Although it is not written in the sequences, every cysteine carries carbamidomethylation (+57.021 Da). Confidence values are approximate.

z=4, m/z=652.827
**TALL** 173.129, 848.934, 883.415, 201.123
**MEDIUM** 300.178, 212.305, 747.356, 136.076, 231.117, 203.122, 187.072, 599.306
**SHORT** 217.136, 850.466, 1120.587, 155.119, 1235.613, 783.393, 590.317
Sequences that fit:
  SIVMIGEIGGSAEEDAAQFLKDEAK - 90%
PTMs: none | Formula: C112H182N28O41S | Calculated mass: 2607.2738 Da | Intensity explained: 61% | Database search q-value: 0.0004 | Protein's organism: Brucella abortus | Precursor neutral mass: 2607.279 Da | Order taken from the database: S1-I2, V3-I8, G9-A12, A16-Q18, F19-L20, K21-K25
Explained peaks:
mz,ion
590.317,y5
850.466,y7
1120.587,y10
1235.613,y11
747.356,y13++
883.415,y17++
201.123,b2
173.129,a2
187.072,internal GE
203.122,internal VM-CO
231.117,internal VM

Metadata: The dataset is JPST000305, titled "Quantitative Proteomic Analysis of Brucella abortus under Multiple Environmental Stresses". Taxon: Brucella abortus. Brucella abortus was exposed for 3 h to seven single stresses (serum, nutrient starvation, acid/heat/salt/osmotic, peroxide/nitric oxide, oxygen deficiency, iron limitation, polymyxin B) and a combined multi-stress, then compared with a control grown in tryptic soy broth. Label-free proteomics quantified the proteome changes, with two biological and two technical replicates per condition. Experimental condition: strain: 104-M; material: cells. The enzyme used for digestion was trypsin. Instrument of acquisition: Q Exactive.